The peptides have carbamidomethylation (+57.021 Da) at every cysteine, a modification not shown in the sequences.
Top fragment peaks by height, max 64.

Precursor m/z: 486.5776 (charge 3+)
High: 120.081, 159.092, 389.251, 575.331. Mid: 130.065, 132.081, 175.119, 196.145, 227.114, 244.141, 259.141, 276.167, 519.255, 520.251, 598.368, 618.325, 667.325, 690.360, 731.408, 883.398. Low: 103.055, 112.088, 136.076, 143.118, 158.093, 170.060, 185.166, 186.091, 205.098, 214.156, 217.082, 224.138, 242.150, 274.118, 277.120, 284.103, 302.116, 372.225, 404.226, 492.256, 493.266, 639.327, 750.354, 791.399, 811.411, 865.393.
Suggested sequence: SRFEFTDWLTR - 99%
Elemental formula: C67H96N18O19 | Calculated monoisotopic mass: 1456.7099 Da | Error: +0.7 ppm | Share of listed intensity explained: 78% | Backbone bonds with an ion: 8 of 10 | Precursor neutral mass: 1456.711 Da | Order not fixed by the main ion series: S1-R2, F3-E4
Matched peaks: R-NH3 immonium at 112.088; F immonium at 120.081; y1-NH3 at 158.093; W immonium at 159.092; y1 at 175.119; internal TD at 217.082; b2-NH3 at 227.114; b2 at 244.141; y2-NH3 at 259.141; internal DW-CO at 274.118; y2 at 276.167; internal FE at 277.120; internal DW at 302.116; y3-NH3 at 372.225; y3 at 389.251; a4 at 492.256; b4 at 520.251; y4 at 575.331; a5 at 639.327; b5 at 667.325; y5 at 690.360; b6-H2O at 750.354; y6 at 791.399; b7-H2O at 865.393; b7 at 883.398

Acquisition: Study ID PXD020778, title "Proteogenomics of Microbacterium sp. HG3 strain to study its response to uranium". Species: Microbacterium sp. Sample details: strain: HG3. The proteins were cleaved with trypsin. MS instrument: Q Exactive HF.